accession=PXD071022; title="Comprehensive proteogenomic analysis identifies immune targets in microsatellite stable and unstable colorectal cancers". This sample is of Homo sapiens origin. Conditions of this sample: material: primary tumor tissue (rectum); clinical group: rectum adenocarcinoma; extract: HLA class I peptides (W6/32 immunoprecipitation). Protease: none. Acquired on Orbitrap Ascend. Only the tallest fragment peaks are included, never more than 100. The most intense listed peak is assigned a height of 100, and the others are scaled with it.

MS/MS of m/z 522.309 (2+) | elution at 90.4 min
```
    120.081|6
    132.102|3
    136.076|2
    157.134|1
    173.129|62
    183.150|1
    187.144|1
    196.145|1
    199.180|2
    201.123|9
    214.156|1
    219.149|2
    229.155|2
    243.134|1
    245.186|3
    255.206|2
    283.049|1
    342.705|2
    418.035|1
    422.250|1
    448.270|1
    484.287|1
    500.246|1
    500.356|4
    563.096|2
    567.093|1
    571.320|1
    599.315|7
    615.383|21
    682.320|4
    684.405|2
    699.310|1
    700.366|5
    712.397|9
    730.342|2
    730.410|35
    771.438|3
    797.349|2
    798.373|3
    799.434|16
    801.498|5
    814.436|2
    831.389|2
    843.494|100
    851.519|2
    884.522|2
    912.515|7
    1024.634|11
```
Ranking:
  SIIDDRVIL (99%)
Elemental formula: C46H82N12O15
Calculated monoisotopic mass: 1042.6023 Da
Cleavages seen: 7 of 8
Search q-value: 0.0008
Protein match: Lambda-crystallin homolog (CRYL1, Q9Y2S2)
Species: Homo sapiens
Observed mass: 1042.603 Da
Order not fixed by the main ion series: S1-I2
Peaks accounted for: 132.102 y(1) | 245.186 y(2) | 500.356 y(4) | 615.383 y(5) | 730.410 y(6) | 843.494 y(7) | 422.250 y(7)++ | 201.123 b(2) | 700.366 b(6) | 799.434 b(7) | 912.515 b(8) | 712.397 y(6)-H2O | 173.129 a(2) | 771.438 a(7) | 884.522 a(8) | 484.287 int. DRVI | 500.246 int. IDDR